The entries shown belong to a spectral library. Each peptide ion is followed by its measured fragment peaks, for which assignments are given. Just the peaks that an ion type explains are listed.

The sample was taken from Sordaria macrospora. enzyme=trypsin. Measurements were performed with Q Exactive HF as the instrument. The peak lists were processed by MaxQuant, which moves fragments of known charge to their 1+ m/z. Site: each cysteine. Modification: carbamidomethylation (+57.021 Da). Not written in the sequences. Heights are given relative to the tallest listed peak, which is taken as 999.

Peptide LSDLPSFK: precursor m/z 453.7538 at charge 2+
86.097;999 Imm-L/I
478.267;274 y4
793.411;181 y7
173.129;150 a2
120.081;137 Imm-F
591.351;110 y5
706.375;96 y6
201.124;92 b2
129.103;87 y1-H2O
294.182;73 y2
147.113;72 y1
84.081;68 Imm-K-NH3
70.066;68 Imm-P
316.150;67 b3
381.215;41 y3
183.113;35 b2-H2O
298.139;34 b3-H2O
460.254;32 y4-H2O
130.086;31 y1-NH3
88.040;29 Imm-D
235.109;27 SF internal
314.151;26 PSF-H2O internal
185.093;24 PS internal
332.160;23 PSF internal
Reliability: strong, 90%

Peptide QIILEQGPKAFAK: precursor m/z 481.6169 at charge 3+
120.081;999 Imm-F
1088.615;963 y10
129.103;930 y1-H2O
147.113;787 y1
829.462;692 y8-NH3
199.181;587 II-CO internal
130.087;586 y1-NH3
957.517;531 y9-H2O
718.428;530 y7
488.271;439 y9++
214.155;396 a2
1201.702;354 y11
215.139;309 LE-CO internal
224.140;268 b2-H2O
101.072;263 a1
227.176;249 II internal
102.056;240 Imm-E
201.124;234 y2-NH3
846.484;208 y8
243.134;180 LE internal
975.530;172 y9
242.150;172 b2
218.150;170 y2
337.224;141 b3-H2O
436.259;136 y4
315.130;136 EQG internal
226.156;133 PK internal
661.403;125 y6
Reliability: very strong, 99%

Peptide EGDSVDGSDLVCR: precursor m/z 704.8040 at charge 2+
921.410;999 y8
806.384;340 y7
371.120;253 b4-H2O
547.302;159 y4
1020.480;159 y9
335.149;128 y2
284.089;107 b3-H2O
434.219;81 y3
749.359;80 y6
169.061;71 b2-H2O
175.119;68 y1
662.331;58 y5
904.390;54 y8-NH3
302.099;52 b3
903.395;49 y8-H2O
460.204;49 a5
389.131;49 b4
1107.516;44 y10
159.113;44 SV-CO internal
203.067;43 DS internal
470.189;42 b5-H2O
175.072;41 DS-CO internal
185.056;34 DS-H2O internal
488.198;27 b5
187.107;26 SV internal
260.087;26 GDS internal
318.123;24 y2-NH3
187.071;19 b2
242.077;17 GDS-H2O internal
102.055;16 a1
229.119;16 DL internal
Reliability: very strong, 99%